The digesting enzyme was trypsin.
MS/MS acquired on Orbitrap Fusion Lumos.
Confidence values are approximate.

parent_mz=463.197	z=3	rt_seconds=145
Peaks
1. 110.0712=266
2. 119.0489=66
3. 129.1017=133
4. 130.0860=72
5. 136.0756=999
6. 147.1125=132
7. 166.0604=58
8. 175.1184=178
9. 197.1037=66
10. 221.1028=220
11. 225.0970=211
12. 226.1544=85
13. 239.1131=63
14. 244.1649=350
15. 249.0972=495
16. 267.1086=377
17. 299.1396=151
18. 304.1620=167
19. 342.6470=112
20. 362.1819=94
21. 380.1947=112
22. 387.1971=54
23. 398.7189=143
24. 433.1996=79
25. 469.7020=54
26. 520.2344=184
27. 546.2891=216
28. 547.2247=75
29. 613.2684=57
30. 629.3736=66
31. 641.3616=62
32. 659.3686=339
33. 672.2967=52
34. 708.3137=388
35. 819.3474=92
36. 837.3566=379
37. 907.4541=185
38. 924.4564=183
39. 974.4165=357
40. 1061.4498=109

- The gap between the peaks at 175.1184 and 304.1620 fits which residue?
  Peak-to-peak difference 129.0436; matches glutamate (E), residue mass 129.0426.

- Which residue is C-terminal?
  R, arginine.

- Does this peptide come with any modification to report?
  The answer is no.

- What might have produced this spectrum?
  YYSHESTSEER
Confidence: high

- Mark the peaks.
  110.07 imm(H); 136.08 imm(Y); 175.12 y1; 197.10 internal SH-CO; 225.10 internal SH; 267.11 b4-H2O 2+; 299.14 a2; 304.16 y2; 433.20 y3; 520.23 y4; 708.31 y6; 819.35 y7-H2O; 837.36 y7; 974.42 y8; 1061.45 y9

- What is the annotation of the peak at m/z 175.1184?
  The ion observed at m/z 175.1184 is y1. It represents the last residue (R), charge 1+.

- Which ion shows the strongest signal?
  Identity of m/z 136.0756: imm(Y) - the immonium ion of tyrosine.

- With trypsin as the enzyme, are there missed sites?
  No missed sites.

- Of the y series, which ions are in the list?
  y1, y2, y3, y4, y6, y7, y8 and y9.